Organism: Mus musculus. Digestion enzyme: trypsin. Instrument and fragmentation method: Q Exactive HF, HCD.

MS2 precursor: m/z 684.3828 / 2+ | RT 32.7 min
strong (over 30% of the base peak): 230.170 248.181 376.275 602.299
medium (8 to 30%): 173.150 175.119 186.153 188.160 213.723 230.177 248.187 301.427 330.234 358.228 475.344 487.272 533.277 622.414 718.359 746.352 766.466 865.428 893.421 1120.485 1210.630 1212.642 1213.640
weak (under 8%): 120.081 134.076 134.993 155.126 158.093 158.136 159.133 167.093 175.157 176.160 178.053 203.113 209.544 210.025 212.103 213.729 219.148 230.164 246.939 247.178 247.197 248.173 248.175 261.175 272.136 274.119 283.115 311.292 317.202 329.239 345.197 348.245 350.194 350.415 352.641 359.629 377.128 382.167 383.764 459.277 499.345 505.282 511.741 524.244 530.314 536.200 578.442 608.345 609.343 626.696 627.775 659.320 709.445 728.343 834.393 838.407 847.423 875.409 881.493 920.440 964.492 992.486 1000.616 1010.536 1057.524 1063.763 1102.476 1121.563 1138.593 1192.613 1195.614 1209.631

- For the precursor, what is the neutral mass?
  Neutral mass: 1366.751 Da; formula: (m/z − 1.00728) × 2.

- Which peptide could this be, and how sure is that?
  (+229.16)-QEDGSFVK(+229.16)
Match confidence: confident, 99%

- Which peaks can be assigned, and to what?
  120.08 -> immonium F; 230.17 -> intact tag; 330.23 -> a1; 358.23 -> b1; 376.28 -> y1; 459.28 -> a2; 475.34 -> y2; 487.27 -> b2; 602.30 -> b3; 622.41 -> y3; 659.32 -> b4; 709.45 -> y4; 718.36 -> a5; 728.34 -> b5-H2O; 746.35 -> b5; 766.47 -> y5; 865.43 -> a6; 875.41 -> b6-H2O; 881.49 -> y6; 893.42 -> b6; 964.49 -> a7; 992.49 -> b7; 1010.54 -> y7

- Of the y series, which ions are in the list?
  y1, y2, y3, y4, y5, y6 and y7.